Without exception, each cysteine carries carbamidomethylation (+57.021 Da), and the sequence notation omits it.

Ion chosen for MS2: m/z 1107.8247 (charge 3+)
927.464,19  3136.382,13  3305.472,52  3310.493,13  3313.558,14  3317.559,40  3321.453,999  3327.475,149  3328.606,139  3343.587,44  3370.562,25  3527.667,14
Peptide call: ADNNFNKEQQNAFYEILNMPNLNEEQR plus a calcium ion in place of two protons (+37.947 Da), site not determined 0.40
Neutral mass: 3320.452 Da
Assigned peaks: 3321.453 -> parent

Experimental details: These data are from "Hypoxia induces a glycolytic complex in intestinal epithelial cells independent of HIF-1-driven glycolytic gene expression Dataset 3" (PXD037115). Taxonomy: Homo sapiens. The study asks how hypoxia promotes glycolysis beyond HIF-1-driven transcription of glycolytic enzymes. Rate-limiting glycolytic enzymes were immunoprecipitated from Caco-2 intestinal epithelial cells kept in normoxia or hypoxia (1% O2), and their interactomes were analysed by mass spectrometry. Experimental condition: strain: Caco-2; material: cells. Enzymatic digestion was performed using trypsin. Mass spectrometer used: Q Exactive. The peak lists were processed by MaxQuant, which moves fragments of known charge to their 1+ m/z.